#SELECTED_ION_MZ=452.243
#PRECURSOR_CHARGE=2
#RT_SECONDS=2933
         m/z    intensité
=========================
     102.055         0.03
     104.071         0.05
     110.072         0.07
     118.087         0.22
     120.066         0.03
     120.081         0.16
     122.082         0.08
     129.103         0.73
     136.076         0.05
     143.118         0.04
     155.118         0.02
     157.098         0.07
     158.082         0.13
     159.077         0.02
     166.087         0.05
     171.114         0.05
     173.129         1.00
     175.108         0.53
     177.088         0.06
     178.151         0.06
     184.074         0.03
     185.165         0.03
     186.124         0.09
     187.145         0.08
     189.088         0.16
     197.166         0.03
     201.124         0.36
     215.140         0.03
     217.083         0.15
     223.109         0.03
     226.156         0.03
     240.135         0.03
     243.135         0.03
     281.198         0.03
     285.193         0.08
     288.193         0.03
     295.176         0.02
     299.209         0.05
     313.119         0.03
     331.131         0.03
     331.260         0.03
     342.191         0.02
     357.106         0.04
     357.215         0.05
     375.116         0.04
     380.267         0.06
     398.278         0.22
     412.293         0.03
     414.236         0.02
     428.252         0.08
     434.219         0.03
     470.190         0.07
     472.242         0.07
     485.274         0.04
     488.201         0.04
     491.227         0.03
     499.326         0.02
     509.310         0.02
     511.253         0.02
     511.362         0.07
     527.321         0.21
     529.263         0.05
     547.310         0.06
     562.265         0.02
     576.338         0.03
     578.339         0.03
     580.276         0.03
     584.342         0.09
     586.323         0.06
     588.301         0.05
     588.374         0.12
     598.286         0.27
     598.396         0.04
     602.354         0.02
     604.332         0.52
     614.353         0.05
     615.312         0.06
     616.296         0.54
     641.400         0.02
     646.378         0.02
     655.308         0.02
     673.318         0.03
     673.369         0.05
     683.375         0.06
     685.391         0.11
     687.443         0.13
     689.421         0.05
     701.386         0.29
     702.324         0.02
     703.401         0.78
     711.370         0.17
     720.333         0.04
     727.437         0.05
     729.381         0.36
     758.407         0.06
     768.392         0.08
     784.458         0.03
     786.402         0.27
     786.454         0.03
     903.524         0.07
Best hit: KLDDGSIGV
Estimated confidence: confident
Monoisotopic mass: 902.4709 Da; Matched intensity: 30%; Cleavages seen: 6 of 8; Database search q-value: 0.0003; Source protein: Probable helicase with zinc finger domain (HELZ, P42694); Protein positions: 944-952; Taxon: Homo sapiens; Precursor neutral mass: 902.471 Da
Peak annotations: b6 at 616.296, y2 at 175.108, b7 at 729.381, a7 at 701.386, b6-H2O at 598.286, b8 at 786.402, y1 at 118.087, b7-H2O at 711.370, b8-H2O at 768.392, y2-H2O at 157.098, b4 at 472.242, a8 at 758.407, a6 at 588.301, b5 at 529.263, b3 at 357.215, int(DDGS) at 375.116, y3 at 288.193, y5-H2O at 414.236, b5-H2O at 511.253

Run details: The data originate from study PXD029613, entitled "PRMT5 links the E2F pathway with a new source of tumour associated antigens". Sample source (organism): Homo sapiens. The sample: strain: HCT116; material: colon cancer cells. Proteolytic digestion was not part of the sample preparation. Spectra were acquired on Orbitrap Fusion Lumos.